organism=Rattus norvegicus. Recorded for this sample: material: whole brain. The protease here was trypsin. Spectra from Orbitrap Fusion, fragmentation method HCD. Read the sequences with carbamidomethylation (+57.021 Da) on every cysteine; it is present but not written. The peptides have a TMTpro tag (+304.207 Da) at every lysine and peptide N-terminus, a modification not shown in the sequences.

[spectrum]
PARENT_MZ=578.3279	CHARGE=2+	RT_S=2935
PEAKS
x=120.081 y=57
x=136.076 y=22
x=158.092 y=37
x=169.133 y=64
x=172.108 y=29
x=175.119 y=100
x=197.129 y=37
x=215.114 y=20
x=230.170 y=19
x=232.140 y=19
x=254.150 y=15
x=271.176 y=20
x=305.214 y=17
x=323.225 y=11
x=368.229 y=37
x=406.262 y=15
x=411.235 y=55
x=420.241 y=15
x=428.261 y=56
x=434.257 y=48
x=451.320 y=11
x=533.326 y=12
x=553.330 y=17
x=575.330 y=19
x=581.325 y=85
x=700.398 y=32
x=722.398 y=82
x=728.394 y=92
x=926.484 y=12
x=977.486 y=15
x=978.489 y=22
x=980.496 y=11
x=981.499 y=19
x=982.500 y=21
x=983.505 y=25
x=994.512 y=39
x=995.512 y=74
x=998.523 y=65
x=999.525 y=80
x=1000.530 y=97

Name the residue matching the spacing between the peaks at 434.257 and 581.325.
The separation is 147.068, consistent with phenylalanine (F) at residue mass 147.068.

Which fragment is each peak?
y1 at 175.119 | b3 at 728.394 | b2 at 581.325 | y6 at 722.398 | int. PV-CO at 169.133 | imm F at 120.081 | y4 at 428.261 | y4-NH3 at 411.235 | b1 at 434.257 | y1-NH3 at 158.092 | int. PV at 197.129 | a3 at 700.398 | y2-NH3 at 215.114 | y2 at 232.140 | y5 at 575.330 | a2 at 553.330 | whole tag at 305.214 | a1 at 406.262 | int. PVG at 254.150

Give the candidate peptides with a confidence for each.
EFFPVGR (0.98)